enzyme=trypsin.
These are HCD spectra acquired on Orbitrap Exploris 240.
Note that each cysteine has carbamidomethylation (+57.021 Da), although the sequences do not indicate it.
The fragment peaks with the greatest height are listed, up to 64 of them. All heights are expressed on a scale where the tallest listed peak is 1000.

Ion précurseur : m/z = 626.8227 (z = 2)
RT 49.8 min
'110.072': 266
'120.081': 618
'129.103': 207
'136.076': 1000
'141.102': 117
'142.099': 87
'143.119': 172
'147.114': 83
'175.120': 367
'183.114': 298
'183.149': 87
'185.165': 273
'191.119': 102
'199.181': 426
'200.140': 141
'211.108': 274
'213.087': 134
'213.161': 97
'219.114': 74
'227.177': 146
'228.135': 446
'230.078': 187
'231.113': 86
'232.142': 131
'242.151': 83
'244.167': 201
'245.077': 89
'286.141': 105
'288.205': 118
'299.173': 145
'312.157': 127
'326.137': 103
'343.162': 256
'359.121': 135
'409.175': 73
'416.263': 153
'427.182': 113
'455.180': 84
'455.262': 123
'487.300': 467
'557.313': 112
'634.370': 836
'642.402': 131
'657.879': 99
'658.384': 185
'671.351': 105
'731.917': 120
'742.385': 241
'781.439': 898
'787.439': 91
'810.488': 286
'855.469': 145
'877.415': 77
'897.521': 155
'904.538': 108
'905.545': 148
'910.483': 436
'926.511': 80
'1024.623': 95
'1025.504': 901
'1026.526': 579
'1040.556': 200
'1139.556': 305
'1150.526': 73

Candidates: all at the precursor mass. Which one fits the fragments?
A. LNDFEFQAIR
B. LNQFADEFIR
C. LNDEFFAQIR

LNDEFFAQIR, listed as C. Totals of matched b and y ions: 9 for A, 5 for B and 11 for C.

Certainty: confident
Peak identities: 1025.504 (y8); 781.439 (y6); 634.370 (y5); 120.081 (imm. F); 487.300 (y4); 228.135 (b2); 910.483 (y7); 175.120 (y1); 1139.556 (y9); 211.108 (b2-17); 343.162 (b3); 230.078 (internal ND); 416.263 (y3); 200.140 (a2); 359.121 (internal NDE); 288.205 (y2); 326.137 (b3-17); 191.119 (internal FA-28); 245.077 (internal DE); 455.180 (b4-17); 242.151 (internal QI); 219.114 (internal FA)
Likely co-fragmented peptide: VINALANPIDGR/2 at m/z 626.87, with 213.161 (b2); 232.142 (y2); 671.351 (y6); 742.385 (y7); 855.469 (y8); 926.511 (y9); 1040.556 (y10)